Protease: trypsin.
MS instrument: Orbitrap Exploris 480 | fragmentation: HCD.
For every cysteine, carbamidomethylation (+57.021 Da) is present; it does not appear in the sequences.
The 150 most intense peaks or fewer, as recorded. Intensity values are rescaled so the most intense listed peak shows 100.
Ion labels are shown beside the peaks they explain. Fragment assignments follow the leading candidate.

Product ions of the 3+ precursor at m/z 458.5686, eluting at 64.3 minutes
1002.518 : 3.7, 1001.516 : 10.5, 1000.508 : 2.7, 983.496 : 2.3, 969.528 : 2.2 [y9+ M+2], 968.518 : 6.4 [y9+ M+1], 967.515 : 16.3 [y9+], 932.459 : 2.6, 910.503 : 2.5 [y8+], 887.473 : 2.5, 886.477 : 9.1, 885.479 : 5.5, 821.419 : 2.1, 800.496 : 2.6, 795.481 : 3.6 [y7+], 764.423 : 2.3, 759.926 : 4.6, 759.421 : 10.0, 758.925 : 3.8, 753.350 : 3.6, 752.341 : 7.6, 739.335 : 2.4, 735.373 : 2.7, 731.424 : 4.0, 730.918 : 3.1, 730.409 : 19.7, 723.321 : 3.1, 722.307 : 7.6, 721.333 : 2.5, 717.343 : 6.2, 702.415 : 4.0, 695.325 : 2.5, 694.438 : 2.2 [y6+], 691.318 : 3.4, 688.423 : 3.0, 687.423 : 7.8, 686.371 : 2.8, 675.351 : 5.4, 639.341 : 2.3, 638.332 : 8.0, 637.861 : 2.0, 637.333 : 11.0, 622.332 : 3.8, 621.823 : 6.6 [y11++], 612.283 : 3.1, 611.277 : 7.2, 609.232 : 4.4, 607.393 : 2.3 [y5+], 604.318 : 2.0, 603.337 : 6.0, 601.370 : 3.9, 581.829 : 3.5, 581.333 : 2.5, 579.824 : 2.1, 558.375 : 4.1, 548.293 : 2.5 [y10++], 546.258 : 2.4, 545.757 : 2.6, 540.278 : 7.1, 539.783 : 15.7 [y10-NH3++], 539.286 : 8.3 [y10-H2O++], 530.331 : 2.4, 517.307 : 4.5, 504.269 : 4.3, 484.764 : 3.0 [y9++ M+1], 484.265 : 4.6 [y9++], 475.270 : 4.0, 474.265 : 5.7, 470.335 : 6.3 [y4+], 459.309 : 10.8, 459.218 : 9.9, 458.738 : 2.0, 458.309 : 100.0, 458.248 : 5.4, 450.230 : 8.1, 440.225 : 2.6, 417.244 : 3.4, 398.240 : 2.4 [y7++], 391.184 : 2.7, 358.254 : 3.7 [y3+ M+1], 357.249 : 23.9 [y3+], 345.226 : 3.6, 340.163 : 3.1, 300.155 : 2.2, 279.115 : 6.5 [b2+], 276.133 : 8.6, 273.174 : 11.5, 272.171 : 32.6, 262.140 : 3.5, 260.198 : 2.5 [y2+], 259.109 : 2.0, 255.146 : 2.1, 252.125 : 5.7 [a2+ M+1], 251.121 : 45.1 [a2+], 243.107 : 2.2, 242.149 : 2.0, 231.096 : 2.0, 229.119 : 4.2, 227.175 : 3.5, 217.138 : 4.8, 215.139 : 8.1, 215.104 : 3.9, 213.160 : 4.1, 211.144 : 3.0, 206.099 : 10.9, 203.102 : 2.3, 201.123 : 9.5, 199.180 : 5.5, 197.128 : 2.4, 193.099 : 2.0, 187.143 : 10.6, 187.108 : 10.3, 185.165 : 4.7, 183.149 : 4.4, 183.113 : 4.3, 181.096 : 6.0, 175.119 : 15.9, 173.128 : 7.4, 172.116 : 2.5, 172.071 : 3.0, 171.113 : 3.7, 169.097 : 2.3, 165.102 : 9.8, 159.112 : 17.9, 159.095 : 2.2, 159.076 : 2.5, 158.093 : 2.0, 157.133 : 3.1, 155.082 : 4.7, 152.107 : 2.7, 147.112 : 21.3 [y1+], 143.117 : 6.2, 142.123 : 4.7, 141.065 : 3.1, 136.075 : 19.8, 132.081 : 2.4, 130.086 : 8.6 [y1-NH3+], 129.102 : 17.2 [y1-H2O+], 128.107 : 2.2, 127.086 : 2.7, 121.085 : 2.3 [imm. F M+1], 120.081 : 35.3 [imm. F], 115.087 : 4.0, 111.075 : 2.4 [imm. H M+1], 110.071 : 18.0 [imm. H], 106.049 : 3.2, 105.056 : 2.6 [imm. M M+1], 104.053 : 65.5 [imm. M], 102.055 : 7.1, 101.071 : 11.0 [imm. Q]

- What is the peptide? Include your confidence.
  MFQGDTSHLPLK (firm, 99%)